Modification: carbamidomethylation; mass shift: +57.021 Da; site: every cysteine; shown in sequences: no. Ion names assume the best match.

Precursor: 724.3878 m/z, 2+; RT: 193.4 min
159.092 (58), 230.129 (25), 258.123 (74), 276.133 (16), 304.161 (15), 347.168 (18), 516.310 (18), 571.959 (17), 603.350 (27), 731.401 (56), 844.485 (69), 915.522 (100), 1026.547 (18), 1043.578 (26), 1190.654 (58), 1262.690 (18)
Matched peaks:
304.161: y2
516.310: y4
603.350: y5
731.401: y6
844.485: y7
915.522: y8
1043.578: y9
1190.654: y10
258.123: b2
1026.547: y9-17
230.129: a2
276.133: FQ internal
347.168: AFQ internal
159.092: Imm-W
Peptide call: WAFQALQSLVER
Confidence: very strong, 99%
Explained intensity: 94%; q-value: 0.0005; Neutral mass: 1446.761 Da; Cleavage: one end was not made by the enzyme; Order not fixed by the main ion series: W1-A2, L9-V10, E11-R12

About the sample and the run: Sample details: organism: Trichodesmium; material: colonies of mixed morphology; setting: open ocean surface, subtropical Atlantic; extract: SDS protein extract, tryptic digest. For digestion, trypsin was used. Mass spectrometer used: Q Exactive HF.